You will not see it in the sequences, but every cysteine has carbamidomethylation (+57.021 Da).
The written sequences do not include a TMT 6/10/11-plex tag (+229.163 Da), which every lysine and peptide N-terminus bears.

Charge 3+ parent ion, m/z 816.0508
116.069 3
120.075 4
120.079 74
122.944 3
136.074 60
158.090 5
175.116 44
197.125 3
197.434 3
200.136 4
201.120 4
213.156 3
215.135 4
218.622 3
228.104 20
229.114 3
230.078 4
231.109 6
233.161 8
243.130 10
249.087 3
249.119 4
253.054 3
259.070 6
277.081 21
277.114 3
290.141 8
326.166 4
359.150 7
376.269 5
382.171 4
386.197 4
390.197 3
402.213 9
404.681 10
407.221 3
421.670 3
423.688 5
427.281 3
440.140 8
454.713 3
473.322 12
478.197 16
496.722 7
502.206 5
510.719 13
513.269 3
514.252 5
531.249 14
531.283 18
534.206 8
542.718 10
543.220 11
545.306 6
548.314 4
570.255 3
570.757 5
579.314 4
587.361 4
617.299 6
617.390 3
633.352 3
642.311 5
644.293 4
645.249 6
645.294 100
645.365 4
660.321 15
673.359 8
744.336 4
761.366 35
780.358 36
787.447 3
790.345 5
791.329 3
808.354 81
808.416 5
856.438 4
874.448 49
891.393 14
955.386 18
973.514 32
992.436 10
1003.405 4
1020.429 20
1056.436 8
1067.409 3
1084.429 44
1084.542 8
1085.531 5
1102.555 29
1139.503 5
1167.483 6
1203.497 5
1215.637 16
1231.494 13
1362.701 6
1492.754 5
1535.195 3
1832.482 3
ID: GDENYM[Oxidation]EFLEVLTEQLDR - 99%
Theoretical neutral mass: 2445.1573 Da
Mass error: -10.9 ppm
Explained intensity: 76%
Interpreted peaks: 645.294 is b(4), 808.354 is b(5), 120.079 is Imm-F, 136.074 is Imm-Y, 874.448 is y(7), 1084.429 is b(7), 175.116 is y(1), 780.358 is a(5), 761.366 is y(6), 973.514 is y(8), 1102.555 is y(9), 277.081 is internal M[Oxidation]E, 1020.429 is b(7)-CH4SO, 531.283 is y(4), 955.386 is b(6), 1215.637 is y(10), 660.321 is y(5), 891.393 is b(6)-CH4SO, 531.249 is b(3), 1231.494 is b(8), 243.130 is internal LE, 402.213 is b(2), 290.141 is y(2), 440.140 is internal YM[Oxidation]E, 1084.542 is y(9)-H2O, 1056.436 is a(7), 359.150 is internal TEQ, 259.070 is internal M[Oxidation]E-H2O, 1362.701 is y(11), 617.299 is a(4), 1085.531 is y(9)-NH3, 1203.497 is a(8), 790.345 is b(5)-H2O, 642.311 is y(5)-H2O, 514.252 is y(4)-NH3, 158.090 is y(1)-NH3, 249.119 is internal EF-CO, 386.197 is y(3)-NH3, 201.120 is internal EV-CO, 856.438 is y(7)-H2O, 744.336 is y(6)-NH3, 215.135 is internal LT, 513.269 is y(4)-H2O, 213.156 is internal VL, 229.114 is internal EV, 249.087 is internal M[Oxidation]E-CO, 197.125 is internal LT-H2O, 277.114 is internal EF, 1067.409 is b(7)-NH3, 390.197 is internal EFL, 791.329 is b(5)-NH3

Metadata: Derived from Mus musculus. Conditions of this sample: run type: fraction series; material: striatum; mixed conditions: vehicle + L-dopa and sitagliptin + L-dopa; fraction: fraction 09. Protein digestion was performed with trypsin. Setup: Orbitrap Exploris 240, HCD.